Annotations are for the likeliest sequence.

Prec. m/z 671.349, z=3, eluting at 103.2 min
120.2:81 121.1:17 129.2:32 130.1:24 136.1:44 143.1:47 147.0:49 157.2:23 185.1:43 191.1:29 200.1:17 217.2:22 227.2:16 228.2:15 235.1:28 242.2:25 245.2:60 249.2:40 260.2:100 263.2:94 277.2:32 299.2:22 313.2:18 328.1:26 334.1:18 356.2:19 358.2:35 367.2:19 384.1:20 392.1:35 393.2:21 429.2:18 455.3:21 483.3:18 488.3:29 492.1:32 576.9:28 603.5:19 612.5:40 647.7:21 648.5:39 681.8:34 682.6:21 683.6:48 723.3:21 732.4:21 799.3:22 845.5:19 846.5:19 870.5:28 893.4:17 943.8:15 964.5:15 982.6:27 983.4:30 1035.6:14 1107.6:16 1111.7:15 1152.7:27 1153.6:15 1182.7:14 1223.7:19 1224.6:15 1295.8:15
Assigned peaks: y1 +K (147.0), y2 +L (260.2), y4 +LD (488.3), y6 +ED (732.4), y7 +L (845.5), y8 +H (982.6), y8²⁺ (492.1), y10 +GL (1152.7), y10²⁺ (576.9), y11 +A (1223.7), y11²⁺ (612.5), y13²⁺ +AA (683.6), b2 +AA (143.1), y1-H2O (129.2), y2-H2O (242.2), y3-NH3 (358.2), y8-H2O (964.5), y11-H2O²⁺ or y5 (603.5), y12²⁺ or y18³⁺ (647.7), imm. F (120.2), y10 M+1 (1153.6), y11 M+1 (1224.6)
Matches:
#1 AAFDELAAAGLHLEDLDLK 99%
Modified residues: none
Formula: C90H142N22O30
Share of listed intensity explained: 41%
Backbone bonds with an ion: 10 of 18
Order not shown by the fragments: F3-L6, G10-L11, E14-D15, L16-D17

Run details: This one is from Mycolicibacterium smegmatis. Recorded for this sample: material: whole cells; medium: Middlebrook 7H9; time: mid-exponential phase (OD600 0.8); genotype: nagA deletion mutant. The proteins had been digested by trypsin. Data were collected on Orbitrap Fusion. MS2 resolution: low (0.5 m/z tolerance).